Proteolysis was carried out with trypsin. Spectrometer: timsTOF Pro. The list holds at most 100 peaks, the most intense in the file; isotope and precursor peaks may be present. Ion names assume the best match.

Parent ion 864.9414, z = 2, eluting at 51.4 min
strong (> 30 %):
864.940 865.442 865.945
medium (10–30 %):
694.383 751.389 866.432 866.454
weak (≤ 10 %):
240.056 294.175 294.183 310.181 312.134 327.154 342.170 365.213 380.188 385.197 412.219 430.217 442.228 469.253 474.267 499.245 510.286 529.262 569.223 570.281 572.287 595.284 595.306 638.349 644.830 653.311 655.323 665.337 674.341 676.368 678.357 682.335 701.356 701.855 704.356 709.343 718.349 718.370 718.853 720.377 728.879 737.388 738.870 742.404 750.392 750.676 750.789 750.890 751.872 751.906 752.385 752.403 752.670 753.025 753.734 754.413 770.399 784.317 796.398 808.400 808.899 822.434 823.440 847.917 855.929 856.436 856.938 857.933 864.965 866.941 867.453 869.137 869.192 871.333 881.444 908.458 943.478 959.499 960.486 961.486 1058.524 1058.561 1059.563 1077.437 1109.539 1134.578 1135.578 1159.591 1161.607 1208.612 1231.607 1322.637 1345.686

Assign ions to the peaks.
* 294.183 = y2 +FK
* 365.213 = y3 +A
* 595.306 = y5 +TE
* 694.383 = y6 +V
* 822.434 = y7 +Q
* 959.499 = y8 +H
* 1058.561 = y9 +V
* 1159.591 = y10 +T
* 701.356 = y14(2+)
* 750.890 = y15(2+) +V
* 808.400 = y16(2+) +D
* 442.228 = b5
* 499.245 = b6 +G
* 570.281 = b7 +A
* 770.399 = b9 +TV
* 1134.578 = b12 +HQV
* 718.370 = b15(2+) +TEA
* 676.368 = y6-H2O
* 310.181 = b3-H2O
* 653.311 = b8-H2O
* 674.341 = b14-NH3(2+)
* 709.343 = b15-H2O(2+)
* 742.404 = a9
* 855.929 = precursor-H2O(2+)
* 856.436 = precursor-NH3(2+)
* 864.940 = precursor(2+)
* 808.899 = y16(2+) iso1
* 856.938 = precursor-NH3(2+) iso1
* 865.442 = precursor(2+) iso1
* 865.945 = precursor(2+) iso2
* 866.454 = precursor(2+) iso3
* 1059.563 = y9 iso1

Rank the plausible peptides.
LDVGGGATVHQVTEAFK
Confidence: 99%